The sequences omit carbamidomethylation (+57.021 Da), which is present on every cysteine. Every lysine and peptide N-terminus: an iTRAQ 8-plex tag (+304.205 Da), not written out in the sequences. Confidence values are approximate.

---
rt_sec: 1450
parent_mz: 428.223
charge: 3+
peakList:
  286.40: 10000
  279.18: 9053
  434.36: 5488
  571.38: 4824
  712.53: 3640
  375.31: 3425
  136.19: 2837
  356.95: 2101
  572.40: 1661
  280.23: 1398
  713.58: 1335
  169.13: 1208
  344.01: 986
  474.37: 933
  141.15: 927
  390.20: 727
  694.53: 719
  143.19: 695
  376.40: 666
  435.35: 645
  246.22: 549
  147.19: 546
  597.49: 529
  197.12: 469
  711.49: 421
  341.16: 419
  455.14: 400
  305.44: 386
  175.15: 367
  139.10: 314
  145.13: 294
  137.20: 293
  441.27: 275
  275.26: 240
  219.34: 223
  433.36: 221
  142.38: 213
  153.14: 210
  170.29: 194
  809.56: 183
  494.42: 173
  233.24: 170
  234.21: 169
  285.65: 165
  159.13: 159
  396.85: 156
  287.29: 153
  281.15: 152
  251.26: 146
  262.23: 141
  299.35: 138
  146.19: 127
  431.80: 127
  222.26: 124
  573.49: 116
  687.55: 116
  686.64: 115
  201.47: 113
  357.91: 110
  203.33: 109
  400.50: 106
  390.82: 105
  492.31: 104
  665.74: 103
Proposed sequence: EYDPVEAR
Assignment confidence: 0.99
Molecular formula: C49[13C]7H87N14[15N]O19
Theoretical neutral mass: 1281.6508 Da
Intensity explained: 64%
Bond coverage: 7 of 7
Precursor neutral mass: 1281.647 Da
Order taken from the database: none
Annotation:
  175.15 y1
  246.22 y2
  375.31 y3
  474.37 y4
  571.38 y5
  286.40 y5²⁺
  344.01 y6²⁺
  434.36 b1
  597.49 b2
  712.53 b3
  356.95 b3²⁺
  694.53 b3-H2O
  136.19 imm. Y
  376.40 y3 iso1
  435.35 b1 iso1
  572.40 y5 iso1
  713.58 b3 iso1

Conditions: The sample analysed here came from Rattus rattus. Experimental condition: material: INS-1E insulinoma cells; strain: INS-1E. Peptides were generated by digestion with trypsin. Spectra were recorded on LTQ Orbitrap Velos using CID fragmentation. Fragment tolerance: 0.5 m/z.